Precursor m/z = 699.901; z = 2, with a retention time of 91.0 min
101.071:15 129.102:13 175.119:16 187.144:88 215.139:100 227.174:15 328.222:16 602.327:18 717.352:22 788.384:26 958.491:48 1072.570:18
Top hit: TLLLGLADAVQER
Confidence: high
Modifications: none
Intensity explained: 92%
Backbone bonds with an ion: 7 of 12
Measured neutral mass: 1397.787 Da
Explained peaks:
Q immonium 101.07
y1 175.12
a2 187.14
b2 215.14
int LL 227.17
b3 328.22
y5 602.33
y6 717.35
y7 788.38
y9 958.49

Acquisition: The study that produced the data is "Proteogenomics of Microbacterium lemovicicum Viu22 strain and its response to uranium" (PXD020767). The sample was obtained from Microbacterium sp. LEw-1055. The digest was prepared with trypsin. Spectrometer: Q Exactive HF.